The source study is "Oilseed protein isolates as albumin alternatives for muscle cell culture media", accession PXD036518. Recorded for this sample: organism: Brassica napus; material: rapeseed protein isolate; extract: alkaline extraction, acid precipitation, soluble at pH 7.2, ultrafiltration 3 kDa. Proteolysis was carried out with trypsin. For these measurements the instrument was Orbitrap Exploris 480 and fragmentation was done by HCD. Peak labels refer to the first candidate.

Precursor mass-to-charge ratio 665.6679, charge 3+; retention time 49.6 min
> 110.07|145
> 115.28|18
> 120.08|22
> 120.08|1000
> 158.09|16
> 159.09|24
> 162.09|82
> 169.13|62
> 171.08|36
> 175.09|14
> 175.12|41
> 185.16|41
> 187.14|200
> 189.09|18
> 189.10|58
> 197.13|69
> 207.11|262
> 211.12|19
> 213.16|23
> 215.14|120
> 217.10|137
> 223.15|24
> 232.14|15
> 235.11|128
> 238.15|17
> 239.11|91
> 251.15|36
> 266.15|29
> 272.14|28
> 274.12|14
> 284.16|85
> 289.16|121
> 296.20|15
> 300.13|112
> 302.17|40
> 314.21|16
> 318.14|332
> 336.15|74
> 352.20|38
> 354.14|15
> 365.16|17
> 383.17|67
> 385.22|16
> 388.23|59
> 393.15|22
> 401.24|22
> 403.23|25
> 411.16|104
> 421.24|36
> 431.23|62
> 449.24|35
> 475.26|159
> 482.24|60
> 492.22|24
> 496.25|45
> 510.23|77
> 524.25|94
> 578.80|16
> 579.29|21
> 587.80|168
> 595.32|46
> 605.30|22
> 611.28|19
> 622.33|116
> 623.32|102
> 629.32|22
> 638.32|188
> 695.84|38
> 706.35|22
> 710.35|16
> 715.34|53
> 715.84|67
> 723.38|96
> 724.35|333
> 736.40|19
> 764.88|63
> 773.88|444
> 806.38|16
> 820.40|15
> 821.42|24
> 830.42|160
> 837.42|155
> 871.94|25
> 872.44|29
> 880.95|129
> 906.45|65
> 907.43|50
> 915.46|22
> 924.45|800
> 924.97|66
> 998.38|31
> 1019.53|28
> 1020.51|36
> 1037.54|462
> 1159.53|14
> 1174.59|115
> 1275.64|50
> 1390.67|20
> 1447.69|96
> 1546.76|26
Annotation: 175.12: y1 +R, 232.14: y2 +G, 289.16: y3 +G, 388.23: y4 +V, 475.26: y5 +S, 622.33: y6 +F, 723.38: y7 +T, 837.42: y8 +N, 924.45: y9 +S, 1037.54: y10 +L, 1174.59: y11 +H, 587.80: y11++, 1275.64: y12 +T, 638.32: y12++, 1390.67: y13 +D, 695.84: y13++, 1447.69: y14 +G, 724.35: y14++, 1546.76: y15 +V, 773.88: y15++, 830.42: y16++ +L, 880.95: y17++ +T, 235.11: b2 +FS, 336.15: b3 +T, 449.24: b4 +L, 158.09: y1-NH3, 605.30: y6-NH3, 706.35: y7-NH3, 820.40: y8-NH3, 906.45: y9-H2O, 1019.53: y10-H2O, 1020.51: y10-NH3, 578.80: y11-H2O++, 579.29: y11-NH3++, 629.32: y12-H2O++, 715.34: y14-H2O++, 715.84: y14-NH3++, 764.88: y15-H2O++, 871.94: y17-H2O++, 872.44: y17-NH3++, 915.46: y18-H2O++, 217.10: b2-H2O, 318.14: b3-H2O, 431.23: b4-H2O, 207.11: a2, 421.24: a4, 171.08: int(ST-H2O), 185.16: int(LV-CO), 187.14: int(TL-CO), 189.09: int(ST), 197.13: int(TL-H2O), 211.12: int(TH-CO), 213.16: int(LV), 215.14: int(TL), 223.15: int(HL-CO), 239.11: int(TH), 251.15: int(HL), 284.16: int(STL-H2O), 296.20: int(TLV-H2O), 302.17: int(STL), 314.21: int(TLV), 352.20: int(THL), 354.14: int(DTH), 401.24: int(STLV), 411.16: int(GDTH), 110.07: imm. H, 120.08: imm. F
Peptide: FSTLVGDTHLSNTFSVGGR
Match probability: 99%
Formula: C87H135N25O29; Matched intensity: 85%; Observed mass: 1993.982 Da